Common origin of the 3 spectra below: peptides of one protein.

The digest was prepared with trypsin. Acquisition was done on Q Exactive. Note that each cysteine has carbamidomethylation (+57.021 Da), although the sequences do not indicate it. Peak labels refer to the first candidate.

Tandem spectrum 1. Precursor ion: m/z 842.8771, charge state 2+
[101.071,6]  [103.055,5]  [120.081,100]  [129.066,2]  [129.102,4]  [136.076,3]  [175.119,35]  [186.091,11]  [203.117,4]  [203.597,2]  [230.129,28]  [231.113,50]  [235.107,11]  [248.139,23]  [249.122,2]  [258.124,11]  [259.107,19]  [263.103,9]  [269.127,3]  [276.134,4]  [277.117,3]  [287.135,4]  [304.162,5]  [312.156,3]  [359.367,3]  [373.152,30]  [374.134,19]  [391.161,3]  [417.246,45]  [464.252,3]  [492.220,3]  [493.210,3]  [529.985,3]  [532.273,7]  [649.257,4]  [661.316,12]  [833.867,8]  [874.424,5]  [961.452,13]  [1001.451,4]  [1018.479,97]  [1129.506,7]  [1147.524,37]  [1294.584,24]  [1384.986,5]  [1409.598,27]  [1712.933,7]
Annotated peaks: immonium F 120.081; y9 1018.479; y3 417.246; y10 1147.524; y1 175.119; b3-H2O 373.152; y12 1409.598; y11 1294.584; a2 248.139; b3-NH3 374.134; b2-NH3 259.107; y8 961.452; y5 661.316; internal FD-CO 235.107; b2-H2O 258.124; internal FD 263.103; parent-H2O 2+ 833.867; y10-H2O 1129.506; y4 532.273; a1 101.071; y2 304.162; y7 874.424; b5-H2O 649.257; b2 276.134; y9-NH3 1001.451; y2-NH3 287.135; internal FE 277.117; b3 391.161; internal FE-CO 249.122
Candidate: QFDFEGSNVEDIER (confident)

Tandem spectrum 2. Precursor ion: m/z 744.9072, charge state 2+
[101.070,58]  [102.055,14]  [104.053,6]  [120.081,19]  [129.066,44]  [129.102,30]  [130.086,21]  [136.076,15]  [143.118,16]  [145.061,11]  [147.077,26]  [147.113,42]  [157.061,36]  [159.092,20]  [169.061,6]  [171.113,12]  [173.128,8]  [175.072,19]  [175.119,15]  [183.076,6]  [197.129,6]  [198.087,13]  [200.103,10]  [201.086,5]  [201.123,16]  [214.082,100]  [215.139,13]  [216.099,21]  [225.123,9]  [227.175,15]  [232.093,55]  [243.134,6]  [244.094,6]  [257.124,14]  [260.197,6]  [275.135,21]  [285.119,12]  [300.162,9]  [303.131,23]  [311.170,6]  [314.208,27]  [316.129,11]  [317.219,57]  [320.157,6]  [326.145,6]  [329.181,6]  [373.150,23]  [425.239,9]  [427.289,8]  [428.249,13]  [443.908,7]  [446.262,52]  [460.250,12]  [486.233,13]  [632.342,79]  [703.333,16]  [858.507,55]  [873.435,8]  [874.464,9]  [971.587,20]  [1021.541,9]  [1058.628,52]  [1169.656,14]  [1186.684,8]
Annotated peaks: b3-H2O 214.082; y5 632.342; immonium Q 101.070; y3 317.219; y7 858.507; b3 232.093; y4 446.262; y9 1058.628; internal GA 129.066; y1 147.113; b2-H2O 157.061; y1-H2O 129.102; internal SLL 314.208; a2 147.077; b4 303.131; internal WEG 373.150; y1-NH3 130.086; a4 275.135; internal QS 216.099; immonium W 159.092; y8 971.587; b2 175.072; internal SL 201.123; internal GI-CO 143.118; internal LL 227.175; immonium E 102.055; internal GAQ 257.124; y10-NH3 1169.656; internal QS-H2O 198.087; internal LWEG 486.233; y4-H2O 428.249; b4-H2O 285.119; internal GI 171.113; internal WE 316.129; internal SG 145.061; internal AQ 200.103; y10 1186.684; internal SL-CO 173.128; internal SLLL 427.289; y2 260.197; internal QSL-H2O 311.170; internal QSL 329.181
Candidate: SSGAQSLLLWEGIK (confident)

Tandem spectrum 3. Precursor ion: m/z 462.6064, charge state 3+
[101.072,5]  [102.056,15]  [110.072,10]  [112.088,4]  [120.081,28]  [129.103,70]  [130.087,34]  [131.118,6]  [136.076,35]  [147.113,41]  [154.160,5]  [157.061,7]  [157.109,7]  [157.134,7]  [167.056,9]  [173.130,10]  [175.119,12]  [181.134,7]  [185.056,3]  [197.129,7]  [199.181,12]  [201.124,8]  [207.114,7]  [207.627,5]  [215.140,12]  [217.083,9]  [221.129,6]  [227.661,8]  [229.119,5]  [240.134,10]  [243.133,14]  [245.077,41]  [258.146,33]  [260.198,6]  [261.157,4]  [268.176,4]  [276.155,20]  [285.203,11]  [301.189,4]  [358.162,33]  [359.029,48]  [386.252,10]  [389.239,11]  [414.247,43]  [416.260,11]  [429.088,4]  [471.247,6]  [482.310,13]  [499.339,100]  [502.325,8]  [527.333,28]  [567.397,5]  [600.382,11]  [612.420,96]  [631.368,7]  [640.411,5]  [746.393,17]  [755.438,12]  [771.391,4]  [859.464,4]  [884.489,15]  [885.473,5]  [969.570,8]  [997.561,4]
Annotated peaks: a4 499.339; a5 612.420; y1-H2O 129.103; b3 414.247; y1 147.113; y1-NH3 130.087; internal LDE 358.162; y2-H2O 258.146; b4 527.333; y2 276.155; y6 746.393; immonium E 102.056; b7 884.489; b6 755.438; y3 389.239; b2 285.203; a3 386.252; y4 502.325; a8 969.570; y5 631.368; internal EILD 471.247; b5 640.411; b3 2+ 207.627; y7 859.464; b8 997.561; immonium R-NH3 112.088; b2-NH3 268.176
Candidate: RKEILDELIEK (confident)

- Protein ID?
  Acetyltransferase (GNAT) domain protein (TPHV1_420005, A0A0B7GVK6, Treponema phagedenis).

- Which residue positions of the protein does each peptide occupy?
  RKEILDELIEK (83-93), SSGAQSLLLWEGIK (241-254), QFDFEGSNVEDIER (262-275).

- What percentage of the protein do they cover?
  Of the 315 residues in the protein, the peptides cover 39, or 12%.